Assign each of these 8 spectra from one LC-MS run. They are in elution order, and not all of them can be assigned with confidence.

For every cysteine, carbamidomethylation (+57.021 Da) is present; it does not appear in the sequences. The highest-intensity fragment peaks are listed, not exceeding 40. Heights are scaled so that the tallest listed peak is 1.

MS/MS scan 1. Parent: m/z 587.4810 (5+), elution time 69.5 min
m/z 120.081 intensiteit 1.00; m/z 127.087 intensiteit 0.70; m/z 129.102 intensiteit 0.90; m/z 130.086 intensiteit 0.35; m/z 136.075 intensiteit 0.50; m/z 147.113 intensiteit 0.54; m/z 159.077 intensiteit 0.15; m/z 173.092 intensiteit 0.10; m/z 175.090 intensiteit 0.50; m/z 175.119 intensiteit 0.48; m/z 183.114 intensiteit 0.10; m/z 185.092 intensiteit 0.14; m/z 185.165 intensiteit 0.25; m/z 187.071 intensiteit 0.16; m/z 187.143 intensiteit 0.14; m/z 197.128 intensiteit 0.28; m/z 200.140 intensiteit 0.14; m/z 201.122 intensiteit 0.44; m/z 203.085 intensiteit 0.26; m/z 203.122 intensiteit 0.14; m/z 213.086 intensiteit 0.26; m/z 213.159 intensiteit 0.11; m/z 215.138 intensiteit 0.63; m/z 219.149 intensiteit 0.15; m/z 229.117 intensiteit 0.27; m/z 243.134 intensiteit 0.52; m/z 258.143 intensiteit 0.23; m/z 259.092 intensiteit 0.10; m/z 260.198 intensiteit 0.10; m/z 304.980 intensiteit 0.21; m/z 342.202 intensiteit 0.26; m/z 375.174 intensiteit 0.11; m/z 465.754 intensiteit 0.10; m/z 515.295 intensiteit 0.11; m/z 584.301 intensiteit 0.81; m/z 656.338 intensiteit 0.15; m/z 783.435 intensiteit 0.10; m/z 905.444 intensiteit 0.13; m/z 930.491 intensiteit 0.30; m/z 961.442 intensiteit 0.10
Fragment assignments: y1 (147.113) | y5 (584.301) | y7 (783.435) | y8 (930.491) | y8++ (465.754) | y9++ (515.295) | b2 (203.085) | y1-H2O (129.102) | y1-NH3 (130.086) | y2-NH3 (258.143) | a2 (175.090) | int(EIV) (342.202) | imm F (120.081)
Call: AMEEMN(+0.98)GKDLEGENIEIVFAKPPDQK
ID confidence: 50%
Also possible: AMEEMNGKDLEGEN(+0.98)IEIVFAKPPDQK - 10%; something unlisted - 40%

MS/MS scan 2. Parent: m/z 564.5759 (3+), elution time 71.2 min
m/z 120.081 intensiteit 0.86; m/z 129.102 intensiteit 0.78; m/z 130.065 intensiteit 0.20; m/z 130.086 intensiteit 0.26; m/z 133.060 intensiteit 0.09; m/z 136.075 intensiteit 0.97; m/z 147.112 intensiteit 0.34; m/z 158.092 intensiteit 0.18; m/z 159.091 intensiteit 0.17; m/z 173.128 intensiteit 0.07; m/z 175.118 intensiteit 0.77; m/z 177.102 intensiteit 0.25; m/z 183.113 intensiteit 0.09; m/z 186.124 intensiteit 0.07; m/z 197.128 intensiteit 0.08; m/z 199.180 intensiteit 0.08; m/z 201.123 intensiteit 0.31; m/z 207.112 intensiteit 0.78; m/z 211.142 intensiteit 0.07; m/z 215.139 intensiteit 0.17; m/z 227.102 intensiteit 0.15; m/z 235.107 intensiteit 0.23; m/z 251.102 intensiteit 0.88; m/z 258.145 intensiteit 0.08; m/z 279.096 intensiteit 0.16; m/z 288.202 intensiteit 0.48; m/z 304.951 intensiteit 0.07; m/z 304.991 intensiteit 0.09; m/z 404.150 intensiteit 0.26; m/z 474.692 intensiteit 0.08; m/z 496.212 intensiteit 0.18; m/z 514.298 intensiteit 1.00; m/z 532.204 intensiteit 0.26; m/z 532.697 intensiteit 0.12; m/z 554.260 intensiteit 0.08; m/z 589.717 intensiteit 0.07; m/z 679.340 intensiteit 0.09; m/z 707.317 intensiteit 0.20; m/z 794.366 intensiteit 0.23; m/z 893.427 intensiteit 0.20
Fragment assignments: y1 (175.118) | y2 (288.202) | y4 (514.298) | y12++ (707.317) | b2 (279.096) | y1-NH3 (158.092) | a2 (251.102) | int(YA-CO) (207.112) | int(PE) (227.102) | int(YA) (235.107) | imm Y (136.075)
Call: DYAAYNVLDDPELR and a calcium ion in place of two protons (+37.947 Da), position not fixed by the fragments
ID confidence: 40%
Also possible: something unlisted - 60%

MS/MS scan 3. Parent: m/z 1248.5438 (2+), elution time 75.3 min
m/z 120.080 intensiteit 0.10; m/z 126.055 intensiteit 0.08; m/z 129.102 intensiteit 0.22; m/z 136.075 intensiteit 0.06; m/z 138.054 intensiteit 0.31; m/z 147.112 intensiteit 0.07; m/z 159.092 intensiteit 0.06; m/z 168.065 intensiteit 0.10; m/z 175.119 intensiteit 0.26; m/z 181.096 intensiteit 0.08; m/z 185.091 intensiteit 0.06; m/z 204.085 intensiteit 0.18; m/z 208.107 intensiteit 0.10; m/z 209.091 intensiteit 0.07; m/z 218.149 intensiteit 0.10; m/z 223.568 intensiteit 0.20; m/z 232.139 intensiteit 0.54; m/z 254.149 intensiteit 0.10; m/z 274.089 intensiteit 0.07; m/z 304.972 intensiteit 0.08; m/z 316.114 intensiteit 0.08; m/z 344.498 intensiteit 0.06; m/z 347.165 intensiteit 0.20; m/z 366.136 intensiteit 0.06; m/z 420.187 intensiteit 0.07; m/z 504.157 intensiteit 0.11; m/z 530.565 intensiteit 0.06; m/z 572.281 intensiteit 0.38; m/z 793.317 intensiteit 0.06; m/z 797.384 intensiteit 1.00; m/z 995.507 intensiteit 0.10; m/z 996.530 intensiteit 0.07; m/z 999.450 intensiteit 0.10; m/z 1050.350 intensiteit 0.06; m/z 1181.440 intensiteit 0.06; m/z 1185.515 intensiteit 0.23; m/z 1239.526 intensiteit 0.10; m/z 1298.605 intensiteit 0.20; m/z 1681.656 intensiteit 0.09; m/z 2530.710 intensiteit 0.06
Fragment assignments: y1 (175.119) | y2 (232.139) | y3 (347.165) | y5 (572.281) | y7 (797.384) | y9 (999.450) | y10 (1185.515) | y11 (1298.605) | b2-H2O (208.107) | b2-NH3 (209.091) | b4-H2O (420.187) | b8-NH3 (793.317) | b11-NH3 (1181.440) | parent-H2O++ (1239.526) | int(PMCD) (504.157) | imm W (159.092)
Call: QPPDSGPMCDLLWSDPQPQN(+0.98)GR
ID confidence: 90%
Elemental formula: C105H158N30O37S2 | Organism: Mus musculus | Stretches of unproven order: Q1-L11, S14-D15, P16-Q17, P18-Q19

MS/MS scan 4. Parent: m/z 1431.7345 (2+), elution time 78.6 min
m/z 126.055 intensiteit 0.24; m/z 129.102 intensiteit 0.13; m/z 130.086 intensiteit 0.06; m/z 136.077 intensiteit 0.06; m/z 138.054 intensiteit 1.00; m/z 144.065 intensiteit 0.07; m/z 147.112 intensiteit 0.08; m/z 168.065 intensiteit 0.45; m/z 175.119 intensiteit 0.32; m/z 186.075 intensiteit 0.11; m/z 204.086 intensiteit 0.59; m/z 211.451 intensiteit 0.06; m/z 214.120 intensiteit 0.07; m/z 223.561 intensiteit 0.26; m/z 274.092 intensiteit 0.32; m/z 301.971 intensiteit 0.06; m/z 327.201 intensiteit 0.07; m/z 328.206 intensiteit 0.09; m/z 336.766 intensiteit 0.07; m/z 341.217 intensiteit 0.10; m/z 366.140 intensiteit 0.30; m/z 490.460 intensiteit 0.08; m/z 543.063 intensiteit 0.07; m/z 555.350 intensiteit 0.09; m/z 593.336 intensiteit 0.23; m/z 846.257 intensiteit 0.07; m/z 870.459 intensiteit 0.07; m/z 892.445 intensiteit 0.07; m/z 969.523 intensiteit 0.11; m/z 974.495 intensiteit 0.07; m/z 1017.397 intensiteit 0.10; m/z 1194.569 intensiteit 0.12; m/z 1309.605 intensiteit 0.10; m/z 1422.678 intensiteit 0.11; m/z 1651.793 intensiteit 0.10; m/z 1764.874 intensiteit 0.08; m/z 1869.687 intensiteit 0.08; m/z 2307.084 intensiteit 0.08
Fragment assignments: y1 (175.119) | y5 (593.336) | y11 (1194.569) | y12 (1309.605) | y13 (1422.678) | b5 (555.350) | b8 (870.459) | b9 (969.523) | imm Y (136.077)
Call: KVVLDGEEVQIDILDTAGQEDYAAIR via the M+2 peak
ID confidence: 90%
Elemental formula: C124H202N32O45 | Stretches of unproven order: K1-D5, G6-E8, Q10-I13, T16-D21, Y22-I25

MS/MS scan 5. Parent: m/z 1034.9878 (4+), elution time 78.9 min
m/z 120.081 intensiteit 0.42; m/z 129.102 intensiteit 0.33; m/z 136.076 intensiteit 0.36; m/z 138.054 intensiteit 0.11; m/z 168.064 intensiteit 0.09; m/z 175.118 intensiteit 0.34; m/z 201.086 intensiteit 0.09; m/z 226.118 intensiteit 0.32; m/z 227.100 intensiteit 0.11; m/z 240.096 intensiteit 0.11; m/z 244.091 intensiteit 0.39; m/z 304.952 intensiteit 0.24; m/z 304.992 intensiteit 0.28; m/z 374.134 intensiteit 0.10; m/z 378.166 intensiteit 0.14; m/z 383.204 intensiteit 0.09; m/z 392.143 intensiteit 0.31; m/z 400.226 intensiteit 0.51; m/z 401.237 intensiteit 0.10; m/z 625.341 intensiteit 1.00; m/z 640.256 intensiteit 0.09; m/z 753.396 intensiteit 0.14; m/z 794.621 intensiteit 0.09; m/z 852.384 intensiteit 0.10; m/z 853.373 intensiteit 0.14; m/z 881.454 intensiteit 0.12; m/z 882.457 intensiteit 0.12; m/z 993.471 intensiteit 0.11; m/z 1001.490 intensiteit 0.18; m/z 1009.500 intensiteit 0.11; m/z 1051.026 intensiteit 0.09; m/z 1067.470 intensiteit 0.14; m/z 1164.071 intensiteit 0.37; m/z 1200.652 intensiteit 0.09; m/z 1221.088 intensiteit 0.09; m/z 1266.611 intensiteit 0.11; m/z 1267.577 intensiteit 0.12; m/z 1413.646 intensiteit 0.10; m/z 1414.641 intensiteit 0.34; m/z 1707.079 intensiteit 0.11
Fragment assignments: y1 (175.118) | y3 (400.226) | y5 (625.341) | y6 (753.396) | y7 (881.454) | y8 (1009.500) | y16++ (1001.490) | y17++ (1051.026) | y19++ (1164.071) | y20++ (1221.088) | b3 (244.091) | b19++ (1067.470) | y3-NH3 (383.204) | b7-NH3 (640.256) | int(EA) (201.086) | int(QP) (226.118) | int(PE) (227.100) | int(DEF-H2O) (374.134) | int(DEF) (392.143) | imm F (120.081) | y7 M+1 (882.457)
Call: GGEADNLDEFLKEFENPEVPREEQQPQQQQPQPQR via the M+2 peak
ID confidence: 90%
Elemental formula: C176H268N52O64 | Organism: Mus musculus | Stretches of unproven order: G1-E3, A4-E15, P17-E18, P20-Q27, P31-Q32, P33-Q34

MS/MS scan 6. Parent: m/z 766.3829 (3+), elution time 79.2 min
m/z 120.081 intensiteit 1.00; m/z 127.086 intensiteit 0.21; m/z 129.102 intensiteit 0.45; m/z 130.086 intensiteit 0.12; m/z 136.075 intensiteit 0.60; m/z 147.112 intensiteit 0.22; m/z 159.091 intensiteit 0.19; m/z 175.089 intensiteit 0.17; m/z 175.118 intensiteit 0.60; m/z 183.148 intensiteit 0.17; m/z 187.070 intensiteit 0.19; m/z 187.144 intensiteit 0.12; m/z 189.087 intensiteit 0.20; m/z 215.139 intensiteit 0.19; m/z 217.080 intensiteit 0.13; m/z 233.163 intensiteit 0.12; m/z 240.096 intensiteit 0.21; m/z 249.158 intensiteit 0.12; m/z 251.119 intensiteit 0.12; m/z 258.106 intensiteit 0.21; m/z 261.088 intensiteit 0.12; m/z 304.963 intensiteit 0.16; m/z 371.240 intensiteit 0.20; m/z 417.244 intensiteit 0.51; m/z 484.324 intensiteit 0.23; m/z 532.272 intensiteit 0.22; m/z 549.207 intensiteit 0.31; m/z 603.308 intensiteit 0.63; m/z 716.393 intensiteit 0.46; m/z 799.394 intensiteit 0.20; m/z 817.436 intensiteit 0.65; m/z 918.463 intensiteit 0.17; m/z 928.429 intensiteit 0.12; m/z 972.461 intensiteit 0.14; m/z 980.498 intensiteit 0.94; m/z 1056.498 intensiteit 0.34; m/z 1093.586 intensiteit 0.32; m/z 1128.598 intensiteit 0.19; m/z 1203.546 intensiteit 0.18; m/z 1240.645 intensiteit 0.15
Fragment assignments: y1 (175.118) | y3 (417.244) | y4 (532.272) | y5 (603.308) | y6 (716.393) | y7 (817.436) | y8 (980.498) | y9 (1093.586) | y10 (1240.645) | b7 (799.394) | b8 (928.429) | b9 (1056.498) | b10 (1203.546) | b2-H2O++ (120.081) | int(GE) (187.070) | int(TL-CO) (187.144) | int(TL) (215.139) | int(EQ-H2O) (240.096) | int(EQ) (258.106) | imm Y (136.075)
Call: KQVEQGEEQFLYTLADLER via the M+1 peak
ID confidence: 99%
Elemental formula: C101H158N26O35 | Organism: Mus musculus | Stretches of unproven order: K1-E7, L17-E18

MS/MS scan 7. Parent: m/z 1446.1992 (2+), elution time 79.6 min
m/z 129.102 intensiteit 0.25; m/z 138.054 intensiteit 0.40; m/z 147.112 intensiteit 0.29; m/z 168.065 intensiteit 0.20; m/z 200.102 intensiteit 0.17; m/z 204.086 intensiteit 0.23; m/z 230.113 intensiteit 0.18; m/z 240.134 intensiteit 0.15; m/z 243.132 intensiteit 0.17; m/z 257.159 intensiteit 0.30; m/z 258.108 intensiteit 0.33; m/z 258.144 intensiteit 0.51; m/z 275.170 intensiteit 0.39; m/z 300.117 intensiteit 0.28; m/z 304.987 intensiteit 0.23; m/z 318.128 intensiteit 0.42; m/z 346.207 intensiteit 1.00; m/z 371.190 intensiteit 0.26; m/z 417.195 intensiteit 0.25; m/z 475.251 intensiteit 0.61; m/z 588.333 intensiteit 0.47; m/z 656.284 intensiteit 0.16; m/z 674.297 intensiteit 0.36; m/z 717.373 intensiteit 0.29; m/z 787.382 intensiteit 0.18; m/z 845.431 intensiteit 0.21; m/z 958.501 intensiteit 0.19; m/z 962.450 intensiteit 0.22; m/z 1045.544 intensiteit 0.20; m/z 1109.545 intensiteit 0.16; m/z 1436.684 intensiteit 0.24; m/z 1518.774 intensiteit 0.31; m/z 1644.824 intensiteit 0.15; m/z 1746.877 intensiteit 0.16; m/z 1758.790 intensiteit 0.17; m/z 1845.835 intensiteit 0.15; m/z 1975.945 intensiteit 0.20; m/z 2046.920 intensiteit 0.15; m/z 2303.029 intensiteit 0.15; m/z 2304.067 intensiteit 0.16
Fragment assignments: y1 (147.112) | y2 (275.170) | y3 (346.207) | y4 (475.251) | y5 (588.333) | y6 (717.373) | y7 (845.431) | y9 (1045.544) | y13 (1518.774) | y15 (1746.877) | y17 (1975.945) | b3 (318.128) | b4 (417.195) | b6 (674.297) | b7 (787.382) | b15 (1758.790) | b16 (1845.835) | b20 (2303.029) | y1-H2O (129.102) | y2-H2O (257.159) | y2-NH3 (258.144) | b3-H2O (300.117) | b6-H2O (656.284) | parent-H2O++ (1436.684) | int(AQ) (200.102) | int(QE-CO) (230.113) | int(EL) (243.132) | int(QE) (258.108) | int(QEL) (371.190)
Call: TSEVQELQNDLDRETSSLQELEAQK via the M+1 peak
ID confidence: 99%
Elemental formula: C118H196N34O50 | Organism: Mus musculus | Stretches of unproven order: T1-E3, Q5-E6, N9-D10, L11-D12, R13-T15, S17-L18

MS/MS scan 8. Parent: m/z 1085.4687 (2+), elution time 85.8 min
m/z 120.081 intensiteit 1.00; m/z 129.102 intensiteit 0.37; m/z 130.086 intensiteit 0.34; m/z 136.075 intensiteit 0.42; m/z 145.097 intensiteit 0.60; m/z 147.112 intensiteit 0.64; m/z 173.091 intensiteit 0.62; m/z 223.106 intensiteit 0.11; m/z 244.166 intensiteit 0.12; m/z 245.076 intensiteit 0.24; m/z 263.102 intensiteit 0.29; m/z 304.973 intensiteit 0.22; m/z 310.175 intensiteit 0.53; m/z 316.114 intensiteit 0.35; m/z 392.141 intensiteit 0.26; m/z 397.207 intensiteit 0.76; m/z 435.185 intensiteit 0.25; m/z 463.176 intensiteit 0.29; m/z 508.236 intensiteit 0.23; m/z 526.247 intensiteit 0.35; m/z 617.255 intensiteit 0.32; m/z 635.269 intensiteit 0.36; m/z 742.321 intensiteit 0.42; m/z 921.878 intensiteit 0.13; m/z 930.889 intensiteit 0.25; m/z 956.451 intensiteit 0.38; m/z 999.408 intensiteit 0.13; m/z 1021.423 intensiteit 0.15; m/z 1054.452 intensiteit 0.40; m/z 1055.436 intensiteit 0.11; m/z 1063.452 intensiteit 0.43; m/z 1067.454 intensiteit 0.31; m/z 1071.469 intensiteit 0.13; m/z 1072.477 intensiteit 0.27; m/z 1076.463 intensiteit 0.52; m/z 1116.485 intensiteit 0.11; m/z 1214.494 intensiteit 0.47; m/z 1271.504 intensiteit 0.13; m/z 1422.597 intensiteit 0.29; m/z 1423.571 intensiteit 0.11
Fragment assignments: y1 (147.112) | y2 (310.175) | y3 (397.207) | y4 (526.247) | y6 (742.321) | y8 (956.451) | y9 (1071.469) | y12 (1422.597) | b2 (173.091) | b4 (435.185) | b6 (635.269) | b11 (1214.494) | y1-H2O (129.102) | y1-NH3 (130.086) | y4-H2O (508.236) | y9-NH3 (1054.452) | b6-H2O (617.255) | a2 (145.097) | parent-H2O++ (1076.463) | int(DE) (245.076) | int(FD) (263.102) | int(DEA) (316.114) | int(FDE) (392.141) | imm F (120.081) | imm Y (136.075)
Call: TAFDEAIAELDTLSEESYK plus a calcium ion in place of two protons (+37.947 Da), site not determined
ID confidence: 90%
Organism: Mus musculus

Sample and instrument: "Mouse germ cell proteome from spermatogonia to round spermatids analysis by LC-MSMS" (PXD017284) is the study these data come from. The sample under study is from Mus musculus. Sample details: material: male germ cells; fraction: fraction 1. Protease used: trypsin. Data were collected with HCD fragmentation on Q Exactive HF.